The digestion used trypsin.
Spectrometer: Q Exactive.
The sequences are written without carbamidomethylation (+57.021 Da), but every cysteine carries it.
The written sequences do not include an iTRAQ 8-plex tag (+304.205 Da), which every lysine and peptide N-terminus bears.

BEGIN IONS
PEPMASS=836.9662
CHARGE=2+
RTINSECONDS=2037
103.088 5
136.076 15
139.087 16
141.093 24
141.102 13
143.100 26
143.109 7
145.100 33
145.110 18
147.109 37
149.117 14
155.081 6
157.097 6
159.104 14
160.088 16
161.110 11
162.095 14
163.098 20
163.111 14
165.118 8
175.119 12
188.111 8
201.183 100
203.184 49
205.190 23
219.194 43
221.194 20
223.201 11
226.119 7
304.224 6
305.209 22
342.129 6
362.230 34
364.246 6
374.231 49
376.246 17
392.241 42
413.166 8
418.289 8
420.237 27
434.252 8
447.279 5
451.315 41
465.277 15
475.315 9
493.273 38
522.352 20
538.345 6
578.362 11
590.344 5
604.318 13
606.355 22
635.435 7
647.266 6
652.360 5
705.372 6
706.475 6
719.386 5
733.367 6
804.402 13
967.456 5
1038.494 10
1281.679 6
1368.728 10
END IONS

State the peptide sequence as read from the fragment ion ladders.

The precursor's neutral mass is 1671.918 Da, given m/z 836.9662 and charge 2+.

y ions, from the C-terminus, starting at water plus a proton (19.018):
y1 451.315: +432.297 = K(+304.21)
y2 522.352: +71.037 = A
y3 635.435: +113.083 = L/I
y4 706.475: +71.040 = A
y? 1281.679: +575.204 = an unresolved gap
Between the last y ion and the whole peptide (MH+): 391.25 = S with the terminal +304.21

b series, N-terminal end first, starting from the mass of a proton (1.007):
b1 392.241: +391.234 = S with the terminal +304.21
b3 604.318: +212.077 = possibly D + P (order not shown)
b4 733.367: +129.049 = E
b5 804.402: +71.035 = A
b6 967.456: +163.054 = Y
b7 1038.494: +71.038 = A
Going from the last b ion to the whole peptide (MH+ minus water): 616.42 = an unresolved gap

What the steps support is S<gap 212.077>EAYALAK; they leave the rest open. Mass does not tell L from I, so L stands for either.

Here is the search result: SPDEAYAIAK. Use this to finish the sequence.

The gap of 212.077 is PD, calculated 212.080.
Its calculated mass is 1671.929 Da, and the precursor gives 1671.918.

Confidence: confident, 99%
Labelled peaks:
- Y immonium, 136.076
- tag ion, 305.209
- a1, 364.246
- b1, 392.241
- y1, 451.315
- y2, 522.352
- b3, 604.318
- y3, 635.435
- a4, 705.372
- y4, 706.475
- b4, 733.367
- b5, 804.402
- b6, 967.456
- b7, 1038.494
- y9, 1281.679